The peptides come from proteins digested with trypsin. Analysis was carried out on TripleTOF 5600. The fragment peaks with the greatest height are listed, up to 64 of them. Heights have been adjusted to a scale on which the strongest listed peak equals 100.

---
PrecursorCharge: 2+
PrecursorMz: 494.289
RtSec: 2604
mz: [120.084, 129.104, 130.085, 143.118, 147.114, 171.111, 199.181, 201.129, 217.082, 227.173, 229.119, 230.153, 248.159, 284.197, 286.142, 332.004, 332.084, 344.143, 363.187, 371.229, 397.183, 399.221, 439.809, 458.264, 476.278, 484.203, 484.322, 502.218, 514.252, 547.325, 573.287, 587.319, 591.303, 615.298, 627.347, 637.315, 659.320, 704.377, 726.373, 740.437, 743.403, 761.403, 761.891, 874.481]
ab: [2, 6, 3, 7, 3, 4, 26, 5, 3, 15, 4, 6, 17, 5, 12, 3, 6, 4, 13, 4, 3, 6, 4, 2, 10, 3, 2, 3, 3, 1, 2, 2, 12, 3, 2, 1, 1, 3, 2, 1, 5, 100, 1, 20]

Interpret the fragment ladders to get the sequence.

The precursor is at m/z 494.289, its charge is 2+, and its neutral mass is 986.563 Da.

With water plus a proton (19.018) as the starting point, the y ladder from the C-terminus reads:
y1 147.114: +128.096 = K
y2 248.159: +101.045 = T
y3 363.187: +115.028 = D
y4 476.278: +113.091 = L/I
y5 591.303: +115.025 = D
y6 704.377: +113.074 = L/I
y7 761.403: +57.026 = G
y8 874.481: +113.078 = L/I
End of the y ladder to MH+: 113.09 = L/I

The b ladder begins at 1.007 (a proton) and is read from the N-terminus:
b2 227.173: +226.166 = perhaps L/I + L/I
b3 284.197: +57.024 = G

The matching sequence is IIGIDIDTK, which has a calculated mass of 986.565 Da. Telling L from I takes more than these masses.

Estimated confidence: 99%
Ion assignments:
* 761.403 = y7
* 199.181 = a2
* 874.481 = y8
* 248.159 = y2
* 227.173 = b2
* 363.187 = y3
* 591.303 = y5
* 286.142 = internal GID
* 476.278 = y4
* 143.118 = internal IG-CO
* 399.221 = internal IGID
* 230.153 = y2-H2O
* 284.197 = b3
* 743.403 = y7-H2O
* 229.119 = internal ID
* 171.111 = internal IG
* 344.143 = internal DID
* 217.082 = internal DT
* 130.085 = y1-NH3
* 147.114 = y1
* 704.377 = y6
* 573.287 = y5-H2O
* 458.264 = y4-H2O